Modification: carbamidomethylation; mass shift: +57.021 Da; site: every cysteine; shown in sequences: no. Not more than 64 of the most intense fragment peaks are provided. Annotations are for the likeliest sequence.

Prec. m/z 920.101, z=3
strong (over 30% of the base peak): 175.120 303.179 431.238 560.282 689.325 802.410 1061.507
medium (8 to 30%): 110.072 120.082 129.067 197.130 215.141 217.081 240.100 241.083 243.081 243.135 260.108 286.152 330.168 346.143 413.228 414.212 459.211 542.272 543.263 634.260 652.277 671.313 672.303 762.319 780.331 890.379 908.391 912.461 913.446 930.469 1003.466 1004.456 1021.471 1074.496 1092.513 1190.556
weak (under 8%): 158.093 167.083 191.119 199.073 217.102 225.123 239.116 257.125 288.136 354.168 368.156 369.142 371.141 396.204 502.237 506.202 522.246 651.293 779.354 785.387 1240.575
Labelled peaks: y1 +R at 175.12; y2 +Q at 303.18; y3 +Q at 431.24; y4 +E at 560.28; y5 +E at 689.33; y6 +L at 802.41; y7 +Q at 930.47; y8 +M at 1061.51; y9 +E at 1190.56; b5 at 652.28; b6 +Q at 780.33; b7 +Q at 908.39; b8 +I at 1021.47; b9 +A at 1092.51; y1-NH3 at 158.09; y2-NH3 at 286.15; y3-H2O at 413.23; y3-NH3 at 414.21; y4-H2O at 542.27; y5-H2O at 671.31; y5-NH3 at 672.30; y6-NH3 at 785.39; y7-H2O at 912.46; y7-NH3 at 913.45; b2-H2O at 241.08; b3-H2O at 369.14; b4-H2O at 506.20; b5-H2O at 634.26; b6-H2O at 762.32; b7-H2O at 890.38; b8-H2O at 1003.47; b8-NH3 at 1004.46; b8-H2O++ at 502.24; b9-H2O at 1074.50; SE-H2O internal at 199.07; EL-CO internal at 215.14; SE internal at 217.08; EL-H2O internal at 225.12; EL internal at 243.14; QQ internal at 257.13; MQ internal at 260.11; SEL internal at 330.17; SELE internal at 459.21; QHQQ internal at 522.25; imm. H at 110.07; imm. F at 120.08
Likeliest peptide: EEQHQQQIAFSELEMQLEEQQR
Confidence: 0.99
Modifications: none
Protein match: Kinesin-like protein KIF7 (KIF7, Q2M1P5)
Location: 1112-1133
Organism: Homo sapiens
Precursor neutral mass: 2757.281 Da

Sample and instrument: The biological material was derived from Homo sapiens. Protease used: trypsin. Peptides were fragmented with HCD.